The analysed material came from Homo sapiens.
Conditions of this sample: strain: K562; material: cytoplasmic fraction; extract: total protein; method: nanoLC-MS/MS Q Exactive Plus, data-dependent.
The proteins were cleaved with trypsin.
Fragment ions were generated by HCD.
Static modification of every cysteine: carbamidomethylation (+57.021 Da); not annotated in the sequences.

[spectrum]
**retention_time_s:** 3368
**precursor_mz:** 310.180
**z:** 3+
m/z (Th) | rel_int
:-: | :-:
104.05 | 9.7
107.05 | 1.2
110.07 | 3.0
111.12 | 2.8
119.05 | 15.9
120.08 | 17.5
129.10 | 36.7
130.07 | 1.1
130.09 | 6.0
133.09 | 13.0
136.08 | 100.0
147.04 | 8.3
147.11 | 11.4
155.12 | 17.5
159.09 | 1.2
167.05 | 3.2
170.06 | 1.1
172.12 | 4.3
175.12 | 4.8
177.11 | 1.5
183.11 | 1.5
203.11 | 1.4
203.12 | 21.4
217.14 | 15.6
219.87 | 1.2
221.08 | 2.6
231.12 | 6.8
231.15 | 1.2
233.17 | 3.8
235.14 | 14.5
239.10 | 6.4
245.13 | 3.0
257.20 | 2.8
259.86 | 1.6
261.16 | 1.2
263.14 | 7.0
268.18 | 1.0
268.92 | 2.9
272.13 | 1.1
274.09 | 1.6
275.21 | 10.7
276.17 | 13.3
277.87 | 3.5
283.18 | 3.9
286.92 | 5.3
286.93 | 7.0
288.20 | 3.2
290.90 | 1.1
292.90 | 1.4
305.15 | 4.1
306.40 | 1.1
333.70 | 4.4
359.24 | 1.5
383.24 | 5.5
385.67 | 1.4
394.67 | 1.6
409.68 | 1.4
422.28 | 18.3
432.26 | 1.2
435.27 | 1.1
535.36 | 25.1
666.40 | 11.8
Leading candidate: YVMIFKK
Confidence: 90%
Modified residues: none
Chemical formula: C46H73N9O9S
Calculated monoisotopic mass: 927.5252 Da
Cleavages seen: 6 of 6
Fragment matches: 147.11 -> y1+, 275.21 -> y2+, 422.28 -> y3+, 535.36 -> y4+, 268.18 -> y4++, 666.40 -> y5+, 333.70 -> y5++, 383.24 -> y6++, 263.14 -> b2+, 129.10 -> y1-H2O+, 130.09 -> y1-NH3+, 257.20 -> y2-H2O+, 245.13 -> b2-H2O+, 235.14 -> a2+, 203.12 -> internal VM-CO, 231.12 -> internal VM, 233.17 -> internal IF-CO, 261.16 -> internal IF, 276.17 -> internal FK, 104.05 -> M immonium, 120.08 -> F immonium, 136.08 -> Y immonium